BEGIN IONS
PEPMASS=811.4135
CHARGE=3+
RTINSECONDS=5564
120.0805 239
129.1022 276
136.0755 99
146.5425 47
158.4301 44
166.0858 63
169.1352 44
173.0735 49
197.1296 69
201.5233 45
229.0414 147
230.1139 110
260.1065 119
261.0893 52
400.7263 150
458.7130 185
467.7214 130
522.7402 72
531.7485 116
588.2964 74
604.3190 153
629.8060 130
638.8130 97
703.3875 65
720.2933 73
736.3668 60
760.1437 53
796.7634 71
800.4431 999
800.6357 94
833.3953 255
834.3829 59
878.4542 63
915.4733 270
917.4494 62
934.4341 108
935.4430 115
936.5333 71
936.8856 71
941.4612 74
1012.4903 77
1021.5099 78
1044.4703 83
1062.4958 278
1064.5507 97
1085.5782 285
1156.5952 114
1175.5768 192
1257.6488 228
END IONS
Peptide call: KAC[Carbamidomethyl]GDSTLTQITAGLDPVGRIQM
How sure: 0.99
Molecular formula: C101H174N30O35S2; Precursor error: -0.5 ppm; Matched intensity: 71%; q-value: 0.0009; Species: Homo sapiens; Neutral mass: 2431.219 Da; Peptide ends: one end was not made by the enzyme; Order not fixed by the main ion series: K1-T7, G14-L15, G19-R20, I21-M23
Fragment matches: 604.32 is y5, 703.39 is y6, 800.44 is y7, 400.73 is y7++, 915.47 is y8, 1085.58 is y10, 1156.60 is y11, 1257.65 is y12, 720.29 is b7, 833.40 is b8, 934.43 is b9, 467.72 is b9++, 1062.50 is b10, 531.75 is b10++, 1175.58 is b11, 588.30 is b11++, 638.81 is b12++, 1021.51 is b20++, 260.11 is y2-H2O, 261.09 is y2-NH3, 458.71 is b9-H2O++, 1044.47 is b10-H2O, 522.74 is b10-H2O++, 629.81 is b12-H2O++, 169.14 is PV-CO internal, 197.13 is PV internal, 230.11 is TQ internal, 935.44 is b9 13C

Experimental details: This one is from Homo sapiens. Sample details: material: frontal cortex; clinical group: Alzheimer's disease. Protease used: Lys-N. Spectra from Orbitrap Eclipse, fragmentation method HCD.